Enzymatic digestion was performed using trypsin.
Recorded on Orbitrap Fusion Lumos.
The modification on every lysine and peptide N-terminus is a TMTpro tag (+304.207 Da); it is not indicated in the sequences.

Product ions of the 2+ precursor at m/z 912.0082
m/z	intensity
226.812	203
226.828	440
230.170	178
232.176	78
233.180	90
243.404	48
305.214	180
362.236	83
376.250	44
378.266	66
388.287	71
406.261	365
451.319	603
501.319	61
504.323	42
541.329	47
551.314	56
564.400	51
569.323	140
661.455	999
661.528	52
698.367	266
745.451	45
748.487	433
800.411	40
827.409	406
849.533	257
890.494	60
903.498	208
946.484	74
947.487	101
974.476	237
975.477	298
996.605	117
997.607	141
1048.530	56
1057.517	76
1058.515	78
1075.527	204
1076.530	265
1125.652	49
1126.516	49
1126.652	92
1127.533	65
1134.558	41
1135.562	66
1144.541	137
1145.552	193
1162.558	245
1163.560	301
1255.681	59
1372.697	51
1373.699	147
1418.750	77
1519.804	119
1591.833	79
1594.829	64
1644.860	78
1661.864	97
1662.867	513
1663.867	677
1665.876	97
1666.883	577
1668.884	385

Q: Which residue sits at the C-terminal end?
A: It is lysine (K).

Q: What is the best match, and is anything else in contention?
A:
  TYEEFTSPLK | very strong, 99%

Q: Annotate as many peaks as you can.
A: 661.46 -> y3+, 451.32 -> y1+, 748.49 -> y4+, 827.41 -> b4+, 406.26 -> b1+, 1163.56 -> b7+ isotope, 698.37 -> b3+, 1076.53 -> b6+ isotope, 849.53 -> y5+, 1162.56 -> b7+, 974.48 -> b5+, 903.50 -> parent-NH3++, 1075.53 -> b6+, 1145.55 -> b7-H2O+ isotope, 305.21 -> whole tag, 997.61 -> y6+ isotope, 569.32 -> b2+, 1144.54 -> b7-H2O+, 996.61 -> y6+, 1058.52 -> b6-H2O+ isotope, 1057.52 -> b6-H2O+, 946.48 -> a5+, 378.27 -> a1+, 551.31 -> b2-H2O+, 1372.70 -> b9+, 564.40 -> y2+, 1125.65 -> y7+, 541.33 -> a2+, 1134.56 -> a7+

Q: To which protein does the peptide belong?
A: Adenylate kinase (adk, P61115), residues 172 to 181.